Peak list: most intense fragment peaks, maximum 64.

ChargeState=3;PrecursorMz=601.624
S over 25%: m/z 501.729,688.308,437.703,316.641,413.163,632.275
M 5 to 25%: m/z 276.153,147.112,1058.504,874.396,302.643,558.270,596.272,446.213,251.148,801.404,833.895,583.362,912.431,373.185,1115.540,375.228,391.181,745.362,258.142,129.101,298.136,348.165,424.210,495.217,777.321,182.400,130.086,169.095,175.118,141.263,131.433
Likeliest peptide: HLDEHLEQLPAEDEK
P(correct): 99%
Mods: none
Chemical formula: C77H119N21O29
Monoisotopic mass: 1801.8483 Da
Intensity explained: 80%
Bonds covered: 10 of 14
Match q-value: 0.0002
Observed mass: 1801.850 Da
Stretches of unproven order: H1-L2, D3-E4, P10-E12
What each peak is:
y1: 147.112
y2: 276.153
y3: 391.181
y6: 688.308
y7: 801.404
y9: 1058.504
b2: 251.148
b4: 495.217
b5: 632.275
b5(2+): 316.641
b6: 745.362
b6(2+): 373.185
b7: 874.396
b7(2+): 437.703
b8(2+): 501.729
b9: 1115.540
b9(2+): 558.270
y1-18: 129.101
y1-17: 130.086
y2-18: 258.142
y8-17: 912.431
b3-18: 348.165
int PA: 169.095
int PAE: 298.136
int PAED: 413.163

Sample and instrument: The proteins were cleaved with trypsin. The spectra come from Orbitrap Exploris 480, and fragmentation was by HCD.